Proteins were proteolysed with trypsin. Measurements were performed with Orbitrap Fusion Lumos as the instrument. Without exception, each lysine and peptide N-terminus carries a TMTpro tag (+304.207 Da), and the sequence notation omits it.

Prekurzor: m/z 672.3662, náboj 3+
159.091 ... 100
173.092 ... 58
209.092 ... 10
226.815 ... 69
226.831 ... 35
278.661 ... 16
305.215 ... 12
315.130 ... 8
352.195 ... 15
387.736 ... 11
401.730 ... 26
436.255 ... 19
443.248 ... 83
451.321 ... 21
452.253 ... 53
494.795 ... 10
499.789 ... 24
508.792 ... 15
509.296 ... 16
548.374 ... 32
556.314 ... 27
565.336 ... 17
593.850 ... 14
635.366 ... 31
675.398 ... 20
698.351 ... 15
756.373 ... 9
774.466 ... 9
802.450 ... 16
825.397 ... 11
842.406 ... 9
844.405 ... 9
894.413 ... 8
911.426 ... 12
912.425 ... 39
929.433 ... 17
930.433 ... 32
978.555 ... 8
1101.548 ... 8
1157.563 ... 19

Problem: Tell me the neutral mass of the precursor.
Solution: Evaluating 3 × (m/z − 1.00728) gives 2014.077 Da.

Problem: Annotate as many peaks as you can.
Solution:
173.092: y2
556.314: b2
278.661: b2 2+
352.195: b3 2+
802.450: b4
401.730: b4 2+
452.253: b5 2+
508.792: b6 2+
565.336: b7 2+
593.850: b8 2+
443.248: b5-H2O 2+
499.789: b6-H2O 2+
635.366: b9-H2O 2+
315.130: internal QGE
305.215: whole tag
509.296: b6 2+ M+1

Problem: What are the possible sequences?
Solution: NHFVTILGTIQGEQPG [confident, 99%]

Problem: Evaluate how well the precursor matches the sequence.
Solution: We calculate m/z 672.3676, so the error is -2.0 ppm.

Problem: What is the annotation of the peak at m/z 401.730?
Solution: The signal at m/z 401.730 corresponds to b4 2+, namely the first 4 residues (NHFV), charge 2+.